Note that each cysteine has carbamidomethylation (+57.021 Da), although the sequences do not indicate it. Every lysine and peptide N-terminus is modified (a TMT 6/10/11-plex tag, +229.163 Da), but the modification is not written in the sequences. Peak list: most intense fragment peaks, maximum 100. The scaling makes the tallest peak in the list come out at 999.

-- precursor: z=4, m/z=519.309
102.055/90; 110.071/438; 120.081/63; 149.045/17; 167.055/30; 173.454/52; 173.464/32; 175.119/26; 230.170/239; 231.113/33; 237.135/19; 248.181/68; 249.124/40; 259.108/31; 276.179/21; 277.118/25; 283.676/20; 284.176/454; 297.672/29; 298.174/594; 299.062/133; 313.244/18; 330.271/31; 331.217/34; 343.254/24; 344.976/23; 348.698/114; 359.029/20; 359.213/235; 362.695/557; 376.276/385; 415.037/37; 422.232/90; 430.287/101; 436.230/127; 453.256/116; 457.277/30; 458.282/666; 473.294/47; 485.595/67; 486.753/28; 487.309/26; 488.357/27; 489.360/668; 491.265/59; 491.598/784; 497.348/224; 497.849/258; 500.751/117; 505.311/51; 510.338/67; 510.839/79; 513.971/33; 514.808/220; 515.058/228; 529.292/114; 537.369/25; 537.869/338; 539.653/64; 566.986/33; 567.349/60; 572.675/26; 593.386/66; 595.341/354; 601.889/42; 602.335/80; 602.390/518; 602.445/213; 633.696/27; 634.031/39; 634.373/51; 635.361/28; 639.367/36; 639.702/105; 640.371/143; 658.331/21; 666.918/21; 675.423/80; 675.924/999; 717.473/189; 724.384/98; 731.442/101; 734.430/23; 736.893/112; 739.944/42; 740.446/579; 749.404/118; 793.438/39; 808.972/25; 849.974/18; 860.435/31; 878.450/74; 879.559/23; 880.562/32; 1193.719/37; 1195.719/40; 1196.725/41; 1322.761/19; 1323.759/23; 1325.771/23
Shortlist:
1. EVHEFEKDILK | 99%
Molecular formula: C87[13C]12H159N18[15N]3O26 | Intensity explained: 76% | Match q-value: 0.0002 | Protein's organism: Homo sapiens | Precursor neutral mass: 2073.207 Da | Order taken from the database: none
Ions assigned: 376.28: y1 | 489.36: y2 | 602.45: y3 | 717.47: y4 | 537.87: y5++ | 602.39: y6++ | 675.92: y7++ | 740.45: y8++ | 808.97: y9++ | 539.65: y9+++ | 572.68: y10+++ | 359.21: b1 | 458.28: b2 | 595.34: b3 | 298.17: b3++ | 724.38: b4 | 362.70: b4++ | 436.23: b5++ | 500.75: b6++ | 453.26: b7+++ | 736.89: b8++ | 491.60: b8+++ | 793.44: b9++ | 529.29: b9+++ | 849.97: b10++ | 566.99: b10+++ | 593.39: y6-H2O++ | 666.92: y7-H2O++ | 731.44: y8-H2O++ | 331.22: a1 | 430.29: a2 | 567.35: a3 | 514.81: p-H2O++++ | 515.06: p-NH3++++ | 237.14: int. VH | 249.12: int. EF-CO | 259.11: int. EF-H2O | 277.12: int. EF | 473.29: int. KD | 487.31: int. EK | 602.34: int. EKD | 634.37: int. FEK | 749.40: int. FEKD | 102.06: immonium E | 110.07: immonium H | 120.08: immonium F | 230.17: intact tag

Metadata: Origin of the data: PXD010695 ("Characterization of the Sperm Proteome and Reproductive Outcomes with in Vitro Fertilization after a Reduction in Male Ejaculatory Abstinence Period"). Source species: Homo sapiens. Experimental condition: material: sperm from semen; clinical group: normal. Digestion: trypsin. Spectra were acquired by HCD fragmentation; the instrument was Orbitrap Fusion.